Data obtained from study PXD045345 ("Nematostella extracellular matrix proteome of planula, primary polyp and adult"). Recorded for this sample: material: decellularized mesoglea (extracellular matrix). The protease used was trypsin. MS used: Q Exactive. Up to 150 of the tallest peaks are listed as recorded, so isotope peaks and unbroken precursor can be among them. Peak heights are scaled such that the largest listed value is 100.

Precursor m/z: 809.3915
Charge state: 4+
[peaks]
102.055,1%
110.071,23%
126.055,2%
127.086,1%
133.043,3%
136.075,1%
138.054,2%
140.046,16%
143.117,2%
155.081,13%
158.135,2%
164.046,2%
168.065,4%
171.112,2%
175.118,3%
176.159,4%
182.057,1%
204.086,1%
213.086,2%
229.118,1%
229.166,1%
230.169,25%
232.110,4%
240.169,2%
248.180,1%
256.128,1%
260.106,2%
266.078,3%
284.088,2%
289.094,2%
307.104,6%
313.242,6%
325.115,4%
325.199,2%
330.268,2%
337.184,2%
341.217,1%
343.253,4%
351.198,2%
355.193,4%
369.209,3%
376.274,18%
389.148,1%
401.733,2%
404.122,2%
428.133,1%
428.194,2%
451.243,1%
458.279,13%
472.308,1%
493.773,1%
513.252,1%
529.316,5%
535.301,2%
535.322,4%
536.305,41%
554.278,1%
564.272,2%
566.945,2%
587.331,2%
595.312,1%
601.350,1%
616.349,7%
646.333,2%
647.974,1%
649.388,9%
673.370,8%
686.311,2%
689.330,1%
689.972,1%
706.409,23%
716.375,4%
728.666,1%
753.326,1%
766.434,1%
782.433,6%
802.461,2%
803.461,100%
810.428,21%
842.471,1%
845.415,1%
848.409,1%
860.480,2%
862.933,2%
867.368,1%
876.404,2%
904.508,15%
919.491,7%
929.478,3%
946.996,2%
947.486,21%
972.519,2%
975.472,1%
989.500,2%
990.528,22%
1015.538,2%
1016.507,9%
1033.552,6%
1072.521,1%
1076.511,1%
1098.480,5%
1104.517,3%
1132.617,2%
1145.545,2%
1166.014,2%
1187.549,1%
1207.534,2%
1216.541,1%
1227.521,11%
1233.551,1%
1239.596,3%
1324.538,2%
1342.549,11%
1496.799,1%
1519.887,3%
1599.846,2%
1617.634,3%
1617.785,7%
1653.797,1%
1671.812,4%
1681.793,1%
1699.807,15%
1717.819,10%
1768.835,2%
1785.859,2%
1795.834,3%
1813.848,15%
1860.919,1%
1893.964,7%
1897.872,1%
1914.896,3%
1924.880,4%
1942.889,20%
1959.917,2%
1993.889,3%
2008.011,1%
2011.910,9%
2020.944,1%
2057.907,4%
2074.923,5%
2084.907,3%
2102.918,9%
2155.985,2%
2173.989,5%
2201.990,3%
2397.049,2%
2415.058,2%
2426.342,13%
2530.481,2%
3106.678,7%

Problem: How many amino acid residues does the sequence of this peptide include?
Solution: The peptide is 22 residues long.

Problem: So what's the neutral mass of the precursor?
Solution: Evaluating 4 × (m/z − 1.00728) gives 3233.537 Da.

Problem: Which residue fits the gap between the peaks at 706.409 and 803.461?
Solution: The residue matching the gap of 97.052 is proline (P), residue mass 97.053.

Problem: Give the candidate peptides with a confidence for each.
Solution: [TMT6plex]-LDASGHHC[Trioxidation]EDK[TMT6plex]NEC[Carbamidomethyl]VETPGIC[Carbamidomethyl]K[TMT6plex] (0.90)

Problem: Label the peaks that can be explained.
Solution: 376.274 (y1 +K[TMT6plex]) | 536.305 (y2 +C[Carbamidomethyl]) | 649.388 (y3 +I) | 325.199 (y3^2) | 706.409 (y4 +G) | 803.461 (y5 +P) | 904.508 (y6 +T) | 1033.552 (y7 +E) | 1132.617 (y8 +V) | 946.996 (y12^2) | 2008.011 (y13 +D) | 343.253 (b1 +[TMT6plex]-L) | 458.279 (b2 +D) | 529.316 (b3 +A) | 616.349 (b4 +S) | 673.370 (b5 +G) | 947.486 (b7 +HH) | 1098.480 (b8 +C[Trioxidation]) | 1227.521 (b9 +E) | 1342.549 (b10 +D) | 1699.807 (b11 +K[TMT6plex]) | 1813.848 (b12 +N) | 1942.889 (b13 +E) | 2102.918 (b14 +C[Carbamidomethyl]) | 2201.990 (b15 +V) | 1166.014 (b16^2 +E) | 1216.541 (b17^2 +T) | 1015.538 (y7-18) | 929.478 (b7-18) | 1324.538 (b10-18) | 1681.793 (b11-18) | 1795.834 (b12-18) | 1924.880 (b13-18) | 2084.907 (b14-18) | 2415.058 (b17-17) | 1207.534 (b17-18^2) | 919.491 (a7) | 1671.812 (a11) | 1785.859 (a12) | 1914.896 (a13) | 2074.923 (a14) | 2173.989 (a15) | 127.086 (int. PG-28) | 143.117 (int. GI-28) | 155.081 (int. PG) | 171.112 (int. GI) | 229.118 (int. VE) | 232.110 (int. C[Carbamidomethyl]V-28) | 256.128 (int. TPG) | 260.106 (int. C[Carbamidomethyl]V) | 369.209 (int. TPGI) | 389.148 (int. EC[Carbamidomethyl]V) | 404.122 (int. NEC[Carbamidomethyl]) | 428.194 (int. PGIC[Carbamidomethyl]) | 472.308 (int. K[TMT6plex]N) | 587.331 (int. DK[TMT6plex]N) | 601.350 (int. K[TMT6plex]NE) | 716.375 (int. EDK[TMT6plex]N) | 753.326 (int. C[Trioxidation]EDK[TMT6plex]) | 102.055 (immonium E) | 110.071 (immonium H) | 133.043 (immonium C(cam)) | 230.169 (cleaved tag)

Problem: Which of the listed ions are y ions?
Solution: y1, y2, y3, y4, y5, y6, y7, y8, y12 and y13.

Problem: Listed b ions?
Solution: b1, b2, b3, b4, b5, b7, b8, b9, b10, b11, b12, b13, b14, b15, b16 and b17.